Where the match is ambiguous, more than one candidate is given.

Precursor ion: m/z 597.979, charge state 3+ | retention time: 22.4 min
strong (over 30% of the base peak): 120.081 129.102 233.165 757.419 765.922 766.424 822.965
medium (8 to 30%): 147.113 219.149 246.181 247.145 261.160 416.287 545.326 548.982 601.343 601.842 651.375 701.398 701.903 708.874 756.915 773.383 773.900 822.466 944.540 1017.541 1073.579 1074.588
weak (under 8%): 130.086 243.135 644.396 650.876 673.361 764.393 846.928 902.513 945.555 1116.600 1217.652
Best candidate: VFEAGATVDENTLRAAK
Confidence in the match: 99%
Modifications: none
Molecular formula: C77H126N22O27
Calculated monoisotopic mass: 1790.9163 Da
Matched intensity: 35%
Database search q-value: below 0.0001
Source protein: Large ribosomal subunit protein uL15 (rplO, B2UQM8)
Residues: 87-103
Organism: Akkermansia muciniphila
Observed mass: 1790.915 Da
Residues the ladder does not order: G5-A6, E10-A16
Peak labels:
immonium F 120.081
y1-H2O+ 129.102
a2+ 219.149
y1+ 147.113
y15++ 773.383
y14++ 708.874
b2+ 247.145
y9+ 1017.541
y13++ 673.361
y1-NH3+ 130.086
y16++ 846.928
y10+ 1116.600
y15-H2O++ 764.393
y8+ 902.513
y11+ 1217.652
Probable co-eluting peptide: FLETVKEGDKVEGIVK (3+, m/z 597.67): y2+ 246.181, b2+ 261.160, y4+ 416.287, y5+ 545.326, y6+ 644.396, y9+ 944.540, y10+ 1073.579

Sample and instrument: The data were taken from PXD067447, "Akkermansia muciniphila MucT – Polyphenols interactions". The sample originates from Akkermansia muciniphila ATCC BAA-835. Sample conditions: strain: MucT (ATCC BAA-835); material: cells; medium: basal medium; treatment: vehicle control; time: 21 h. Digestion: trypsin. The spectra come from Orbitrap Exploris 480, and fragmentation was by HCD.